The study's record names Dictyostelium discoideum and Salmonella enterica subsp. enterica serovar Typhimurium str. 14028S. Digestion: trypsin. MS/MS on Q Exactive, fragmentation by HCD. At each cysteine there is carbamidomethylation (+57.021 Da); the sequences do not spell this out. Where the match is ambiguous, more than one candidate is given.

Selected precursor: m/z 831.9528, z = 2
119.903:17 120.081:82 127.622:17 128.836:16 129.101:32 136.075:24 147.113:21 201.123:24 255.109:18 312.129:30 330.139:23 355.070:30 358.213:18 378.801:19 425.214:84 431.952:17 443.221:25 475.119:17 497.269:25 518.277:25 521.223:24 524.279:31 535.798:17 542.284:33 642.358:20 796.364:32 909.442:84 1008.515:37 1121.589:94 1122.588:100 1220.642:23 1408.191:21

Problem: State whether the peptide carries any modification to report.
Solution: Yes. Present: deamidation on Q15.

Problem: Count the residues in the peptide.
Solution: Peptide length = 16 residues.

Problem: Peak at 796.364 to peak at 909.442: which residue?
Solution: The gap amounts to 113.078; the matching residue is leucine or isoleucine (L/I) at residue mass 113.084.

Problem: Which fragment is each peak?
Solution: [(129.101, "y(1)-H2O"), (136.075, "immonium Y"), (147.113, "y(1)"), (312.129, "b(5)-H2O"), (330.139, "b(5)"), (425.214, "b(6)-H2O"), (443.221, "b(6)"), (518.277, "y(4)"), (521.223, "internal-IYDE"), (524.279, "b(7)-H2O"), (542.284, "b(7)"), (796.364, "y(6)"), (909.442, "y(7)"), (1008.515, "y(8)"), (1121.589, "y(9)"), (1122.588, "y(9) M+1")]

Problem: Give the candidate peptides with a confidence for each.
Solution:
1. GSGGALVLVIYDEIQ[Deamidated]K | high

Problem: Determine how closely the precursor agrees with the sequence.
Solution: The mass error is +2.1 ppm, as the calculated m/z is 831.9511.

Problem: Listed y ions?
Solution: y1, y4, y6, y7, y8 and y9.

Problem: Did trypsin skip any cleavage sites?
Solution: Zero.

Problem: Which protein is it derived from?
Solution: Mitochondrial substrate carrier family protein ancA (ancA, O97470, Dictyostelium discoideum), residues 283 to 298.